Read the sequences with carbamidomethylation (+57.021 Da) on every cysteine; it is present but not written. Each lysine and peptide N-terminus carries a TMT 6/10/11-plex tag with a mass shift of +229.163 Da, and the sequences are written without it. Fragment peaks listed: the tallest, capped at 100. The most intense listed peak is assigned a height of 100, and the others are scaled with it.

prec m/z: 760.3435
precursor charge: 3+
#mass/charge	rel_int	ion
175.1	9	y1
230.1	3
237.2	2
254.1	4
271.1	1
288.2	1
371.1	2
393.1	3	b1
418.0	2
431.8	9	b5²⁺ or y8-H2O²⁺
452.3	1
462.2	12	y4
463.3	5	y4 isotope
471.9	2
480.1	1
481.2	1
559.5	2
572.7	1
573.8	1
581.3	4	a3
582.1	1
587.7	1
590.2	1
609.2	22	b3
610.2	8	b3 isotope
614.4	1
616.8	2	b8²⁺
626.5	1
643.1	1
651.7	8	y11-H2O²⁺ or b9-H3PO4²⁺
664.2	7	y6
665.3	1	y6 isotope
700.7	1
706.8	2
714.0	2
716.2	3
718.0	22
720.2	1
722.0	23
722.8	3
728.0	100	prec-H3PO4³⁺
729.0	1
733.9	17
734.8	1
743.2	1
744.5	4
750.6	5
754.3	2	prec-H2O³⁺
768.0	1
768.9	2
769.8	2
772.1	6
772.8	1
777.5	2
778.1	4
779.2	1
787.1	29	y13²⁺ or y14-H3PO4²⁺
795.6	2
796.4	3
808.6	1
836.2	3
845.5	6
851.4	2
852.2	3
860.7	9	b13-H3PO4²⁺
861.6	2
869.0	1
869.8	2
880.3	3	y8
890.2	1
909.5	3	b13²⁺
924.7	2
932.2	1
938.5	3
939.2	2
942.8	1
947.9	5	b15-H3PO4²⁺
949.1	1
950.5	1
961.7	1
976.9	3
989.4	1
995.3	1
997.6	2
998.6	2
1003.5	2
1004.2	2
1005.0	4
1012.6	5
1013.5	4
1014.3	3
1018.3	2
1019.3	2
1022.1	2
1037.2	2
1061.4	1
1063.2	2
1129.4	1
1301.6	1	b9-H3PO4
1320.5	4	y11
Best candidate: YSEPRPWSS[+79.9663]TDSDSSLR - 75%; or YSEPRPWS[+79.9663]STDSDSSLR - 20%
The doubt is over which residue is modified.

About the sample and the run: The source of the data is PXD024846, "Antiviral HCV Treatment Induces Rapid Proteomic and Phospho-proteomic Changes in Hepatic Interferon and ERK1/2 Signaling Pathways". Sample source (organism): Homo sapiens. Experimental condition: material: liver biopsy; clinical group: chronic hepatitis C virus infection; treatment: before and after direct-acting antiviral therapy mixed in TMT plex. Note that the instrument was Orbitrap Fusion. Fragment tolerance: 0.5 m/z.